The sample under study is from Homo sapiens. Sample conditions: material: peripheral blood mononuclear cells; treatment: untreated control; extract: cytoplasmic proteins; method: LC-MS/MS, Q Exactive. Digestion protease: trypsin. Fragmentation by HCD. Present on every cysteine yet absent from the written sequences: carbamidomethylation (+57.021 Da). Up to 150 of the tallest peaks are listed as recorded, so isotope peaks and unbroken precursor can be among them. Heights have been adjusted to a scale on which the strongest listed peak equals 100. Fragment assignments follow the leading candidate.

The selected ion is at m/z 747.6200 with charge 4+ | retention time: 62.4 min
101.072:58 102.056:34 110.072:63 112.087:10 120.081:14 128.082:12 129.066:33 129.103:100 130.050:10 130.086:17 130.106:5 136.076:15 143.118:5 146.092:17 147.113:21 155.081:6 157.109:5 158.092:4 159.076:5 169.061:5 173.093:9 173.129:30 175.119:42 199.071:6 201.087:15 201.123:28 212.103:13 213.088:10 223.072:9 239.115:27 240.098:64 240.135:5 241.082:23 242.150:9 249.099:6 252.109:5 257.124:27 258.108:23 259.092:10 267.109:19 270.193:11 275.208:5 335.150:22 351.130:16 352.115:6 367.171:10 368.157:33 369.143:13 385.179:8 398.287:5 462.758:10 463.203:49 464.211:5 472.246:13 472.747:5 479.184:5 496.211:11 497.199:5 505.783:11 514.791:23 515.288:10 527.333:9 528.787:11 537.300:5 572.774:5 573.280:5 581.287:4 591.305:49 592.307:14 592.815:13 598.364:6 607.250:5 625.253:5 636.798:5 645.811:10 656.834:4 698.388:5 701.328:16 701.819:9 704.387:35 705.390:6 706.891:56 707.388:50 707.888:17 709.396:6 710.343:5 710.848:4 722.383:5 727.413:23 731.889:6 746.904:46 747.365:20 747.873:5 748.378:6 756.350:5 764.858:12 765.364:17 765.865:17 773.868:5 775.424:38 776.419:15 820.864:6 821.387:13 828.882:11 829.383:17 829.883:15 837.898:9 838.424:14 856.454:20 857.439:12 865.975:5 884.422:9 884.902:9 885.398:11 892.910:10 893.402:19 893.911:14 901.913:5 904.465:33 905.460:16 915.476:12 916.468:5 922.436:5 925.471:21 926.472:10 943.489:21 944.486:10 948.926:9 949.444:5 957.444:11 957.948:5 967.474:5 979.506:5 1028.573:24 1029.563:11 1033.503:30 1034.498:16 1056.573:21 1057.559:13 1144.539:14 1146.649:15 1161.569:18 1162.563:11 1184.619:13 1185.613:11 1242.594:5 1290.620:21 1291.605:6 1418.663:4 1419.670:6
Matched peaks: 175.119 [y1], 335.150 [y2], 463.203 [y3], 591.305 [y4], 704.387 [y5], 775.424 [y6], 904.465 [y7], 1033.503 [y8], 1161.569 [y9], 581.287 [y9++], 1290.620 [y10], 645.811 [y10++], 1418.663 [y11], 773.868 [y12++], 837.898 [y13++], 270.193 [b2], 398.287 [b3], 527.333 [b4], 598.364 [b5], 727.413 [b6], 856.454 [b7], 943.489 [b8], 472.246 [b8++], 1056.573 [b9], 528.787 [b9++], 1184.619 [b10], 157.109 [y1-H2O], 158.092 [y1-NH3], 1144.539 [y9-NH3], 572.774 [y9-NH3++], 636.798 [y10-H2O++], 701.328 [y11-NH3++], 764.858 [y12-H2O++], 765.364 [y12-NH3++], 829.383 [y13-NH3++], 957.444 [y15-NH3++], 709.396 [b6-H2O], 925.471 [b8-H2O], 1028.573 [a9], 101.072 [imm Q], 102.056 [imm E], 112.087 [imm R-NH3], 464.211 [y3 isotope], 472.747 [b8++ isotope], 573.280 [y9-NH3++ isotope], 592.307 [y4 isotope], 705.390 [y5 isotope], 765.865 [y12-NH3++ isotope], 829.883 [y13-NH3++ isotope], 926.472 [b8-H2O isotope], 944.486 [b8 isotope], 957.948 [y15-NH3++ isotope], 1034.498 [y8 isotope], 1162.563 [y9 isotope], 1185.613 [b10 isotope], 1419.670 [y11 isotope]
Putative peptide: RLKEAEESLQQQQQEQEEALKQCR selected as M+1 (75%); or RLKEAEESLQQ[Deamidated]QQQEQEEALKQCR (10%); or anything else (15%)
The 1 Da shift has two readings: isotope or deamidation.
Protein: GRIP1-associated protein 1 (GRIPAP1, Q4V328)